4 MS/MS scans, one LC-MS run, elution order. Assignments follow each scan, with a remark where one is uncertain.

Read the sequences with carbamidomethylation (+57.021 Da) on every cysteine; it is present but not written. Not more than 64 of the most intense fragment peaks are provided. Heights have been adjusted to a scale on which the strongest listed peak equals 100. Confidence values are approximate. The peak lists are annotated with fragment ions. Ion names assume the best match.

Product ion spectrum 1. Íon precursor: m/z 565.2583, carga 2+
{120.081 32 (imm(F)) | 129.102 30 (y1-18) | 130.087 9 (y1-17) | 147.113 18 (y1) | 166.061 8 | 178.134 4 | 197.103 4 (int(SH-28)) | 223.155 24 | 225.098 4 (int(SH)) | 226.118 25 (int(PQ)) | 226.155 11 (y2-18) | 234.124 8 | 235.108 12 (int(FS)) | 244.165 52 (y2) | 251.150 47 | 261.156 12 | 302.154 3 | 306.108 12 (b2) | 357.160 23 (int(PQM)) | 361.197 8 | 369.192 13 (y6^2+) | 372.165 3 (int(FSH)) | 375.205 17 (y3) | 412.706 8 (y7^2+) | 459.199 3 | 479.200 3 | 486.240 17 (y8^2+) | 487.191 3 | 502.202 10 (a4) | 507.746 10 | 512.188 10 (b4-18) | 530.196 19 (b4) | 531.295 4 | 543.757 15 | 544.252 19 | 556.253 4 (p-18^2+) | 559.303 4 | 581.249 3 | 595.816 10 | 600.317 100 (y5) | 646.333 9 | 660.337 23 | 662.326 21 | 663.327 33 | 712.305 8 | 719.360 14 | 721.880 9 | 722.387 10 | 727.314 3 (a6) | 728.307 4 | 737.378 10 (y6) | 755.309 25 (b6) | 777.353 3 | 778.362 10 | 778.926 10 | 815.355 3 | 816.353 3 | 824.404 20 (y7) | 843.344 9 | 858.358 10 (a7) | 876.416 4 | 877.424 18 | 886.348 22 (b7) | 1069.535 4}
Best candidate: [Carbamyl]-DFSHPQMPK
Estimated confidence: confident
Matched intensity: 58%
Source protein: T-complex protein 1 subunit epsilon (CCT5, P48643)
Taxon: Homo sapiens

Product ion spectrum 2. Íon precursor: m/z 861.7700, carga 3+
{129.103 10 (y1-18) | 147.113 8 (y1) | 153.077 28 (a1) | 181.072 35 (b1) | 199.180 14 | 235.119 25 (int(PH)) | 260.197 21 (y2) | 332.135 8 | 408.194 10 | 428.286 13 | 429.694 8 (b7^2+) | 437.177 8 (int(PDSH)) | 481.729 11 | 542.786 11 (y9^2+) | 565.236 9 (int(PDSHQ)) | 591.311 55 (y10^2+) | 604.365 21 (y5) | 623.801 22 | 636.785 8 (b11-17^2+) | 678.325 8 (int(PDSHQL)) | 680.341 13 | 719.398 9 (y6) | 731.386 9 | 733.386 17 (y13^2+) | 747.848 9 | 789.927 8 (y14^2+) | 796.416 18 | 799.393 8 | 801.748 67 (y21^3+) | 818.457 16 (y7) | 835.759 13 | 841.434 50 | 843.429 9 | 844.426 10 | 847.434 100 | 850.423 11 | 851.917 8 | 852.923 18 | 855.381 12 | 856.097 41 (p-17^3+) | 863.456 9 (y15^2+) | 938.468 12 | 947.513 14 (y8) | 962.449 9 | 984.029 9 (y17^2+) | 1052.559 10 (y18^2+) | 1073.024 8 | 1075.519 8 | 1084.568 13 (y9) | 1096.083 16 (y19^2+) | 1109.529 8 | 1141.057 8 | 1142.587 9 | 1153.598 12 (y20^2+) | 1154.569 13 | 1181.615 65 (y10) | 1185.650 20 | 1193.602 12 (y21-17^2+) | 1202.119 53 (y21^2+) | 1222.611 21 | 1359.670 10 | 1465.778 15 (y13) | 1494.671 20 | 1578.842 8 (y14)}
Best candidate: [Carbamyl]-HPDSHQLFIGNLPHEVDKSELK
Estimated confidence: confident
Matched intensity: 56%
Source protein: Ras GTPase-activating protein-binding protein 1 (G3BP1, Q13283)
Taxon: Homo sapiens

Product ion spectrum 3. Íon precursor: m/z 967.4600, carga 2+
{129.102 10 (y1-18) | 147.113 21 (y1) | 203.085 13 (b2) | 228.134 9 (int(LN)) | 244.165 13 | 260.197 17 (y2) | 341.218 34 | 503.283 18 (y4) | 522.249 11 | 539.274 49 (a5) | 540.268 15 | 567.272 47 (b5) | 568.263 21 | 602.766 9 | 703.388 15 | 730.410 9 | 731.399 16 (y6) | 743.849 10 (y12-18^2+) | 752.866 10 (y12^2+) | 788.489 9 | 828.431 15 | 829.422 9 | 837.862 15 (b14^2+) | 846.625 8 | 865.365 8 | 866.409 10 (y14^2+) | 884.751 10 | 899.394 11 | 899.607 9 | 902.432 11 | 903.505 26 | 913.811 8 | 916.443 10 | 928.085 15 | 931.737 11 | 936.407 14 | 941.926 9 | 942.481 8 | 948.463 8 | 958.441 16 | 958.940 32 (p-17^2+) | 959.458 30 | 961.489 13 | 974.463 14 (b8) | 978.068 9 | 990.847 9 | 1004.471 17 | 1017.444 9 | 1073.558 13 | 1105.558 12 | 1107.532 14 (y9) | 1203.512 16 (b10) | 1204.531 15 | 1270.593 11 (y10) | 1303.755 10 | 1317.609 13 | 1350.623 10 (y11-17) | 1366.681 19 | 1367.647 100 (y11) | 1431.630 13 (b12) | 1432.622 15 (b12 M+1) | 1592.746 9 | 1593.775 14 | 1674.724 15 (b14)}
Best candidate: MALNHPYFNDLDNQ[Deamidated]IK
Estimated confidence: likely
Not ruled out: MALNHPYFNDLDN[Deamidated]QIK, unlikely
Source protein: Cyclin-dependent kinase 1 (CDK1, P06493)
Taxon: Homo sapiens

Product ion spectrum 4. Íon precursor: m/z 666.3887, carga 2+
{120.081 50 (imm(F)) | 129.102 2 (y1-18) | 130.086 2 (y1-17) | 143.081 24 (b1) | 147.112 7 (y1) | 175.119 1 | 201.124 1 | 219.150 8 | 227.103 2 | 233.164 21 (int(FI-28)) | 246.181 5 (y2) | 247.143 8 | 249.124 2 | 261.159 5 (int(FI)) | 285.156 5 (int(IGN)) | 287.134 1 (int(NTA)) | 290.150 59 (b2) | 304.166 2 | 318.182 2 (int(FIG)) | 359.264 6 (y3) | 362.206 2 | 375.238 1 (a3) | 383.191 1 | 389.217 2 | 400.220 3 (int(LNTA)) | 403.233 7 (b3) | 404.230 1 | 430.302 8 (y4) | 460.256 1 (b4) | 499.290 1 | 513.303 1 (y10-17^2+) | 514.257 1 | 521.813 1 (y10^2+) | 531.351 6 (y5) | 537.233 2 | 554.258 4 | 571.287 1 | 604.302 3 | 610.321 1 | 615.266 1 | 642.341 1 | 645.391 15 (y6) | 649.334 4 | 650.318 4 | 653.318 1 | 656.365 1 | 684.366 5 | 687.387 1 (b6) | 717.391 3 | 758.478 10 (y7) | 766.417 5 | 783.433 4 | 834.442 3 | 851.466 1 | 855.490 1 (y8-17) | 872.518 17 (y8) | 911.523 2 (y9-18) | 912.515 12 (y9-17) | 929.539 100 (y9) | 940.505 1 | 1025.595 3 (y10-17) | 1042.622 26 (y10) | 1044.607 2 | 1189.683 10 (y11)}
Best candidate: [Carbamyl]-VFIGNLNTALVK
Estimated confidence: probable
Not ruled out: [Carbamyl]-VFIGNLNTAIVK, unlikely
Matched intensity: 84%

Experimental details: Taxonomy: Homo sapiens. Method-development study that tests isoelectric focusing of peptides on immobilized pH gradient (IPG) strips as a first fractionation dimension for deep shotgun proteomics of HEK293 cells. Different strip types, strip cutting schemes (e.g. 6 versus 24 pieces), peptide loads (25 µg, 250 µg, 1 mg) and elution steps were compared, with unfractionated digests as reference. Sample details: run type: fraction series; strain: HEK293; material: cells; fraction: 12. The protein sample was treated with trypsin for digestion. The technique used to fragment the peptides was HCD.